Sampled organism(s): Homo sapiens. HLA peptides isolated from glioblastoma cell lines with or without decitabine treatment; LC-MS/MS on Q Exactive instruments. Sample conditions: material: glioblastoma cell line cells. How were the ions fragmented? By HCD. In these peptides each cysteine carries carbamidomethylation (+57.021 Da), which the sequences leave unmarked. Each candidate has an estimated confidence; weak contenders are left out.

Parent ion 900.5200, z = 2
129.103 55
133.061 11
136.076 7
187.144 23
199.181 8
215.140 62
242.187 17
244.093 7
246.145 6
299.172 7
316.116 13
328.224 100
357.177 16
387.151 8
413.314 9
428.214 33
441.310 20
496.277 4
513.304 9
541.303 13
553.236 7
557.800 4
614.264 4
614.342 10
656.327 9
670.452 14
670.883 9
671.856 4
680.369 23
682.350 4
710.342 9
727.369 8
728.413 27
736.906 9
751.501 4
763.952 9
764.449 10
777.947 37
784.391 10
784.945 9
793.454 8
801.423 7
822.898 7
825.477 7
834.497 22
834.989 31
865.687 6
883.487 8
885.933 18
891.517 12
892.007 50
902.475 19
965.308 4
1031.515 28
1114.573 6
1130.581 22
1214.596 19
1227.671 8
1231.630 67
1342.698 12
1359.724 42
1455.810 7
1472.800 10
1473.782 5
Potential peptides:
1. TLLIKTVETRDGQVIN - 0.99
Elemental formula: C78H138N22O26
Calculated mass: 1799.0153 Da
Precursor error: +5.7 ppm
Cleavages seen: 11 of 15
Taxon: Homo sapiens
Residues the ladder does not order: T1-L2, R10-Q13
Labelled peaks: b3 328.224, y11 1231.630, b2 215.140, precursor-17^2 892.007, y12 1359.724, b14^2 777.947, y9 1031.515, b13^2 728.413, y12^2 680.369, a2 187.144, y10 1130.581, b15^2 834.497, b4 441.310, y11-17 1214.596, y8 902.475, IK internal 242.187, b6 670.452, precursor-18^2 891.517, y12-17 1342.698, y1 133.061, y7-17 784.391, y13 1472.800, y13^2 736.906, a4 413.314, y14-17^2 784.945, y14^2 793.454, b15-18^2 825.477, b13 1455.810, y7 801.423, y2 246.145, y12-17^2 671.856, b7-18 751.501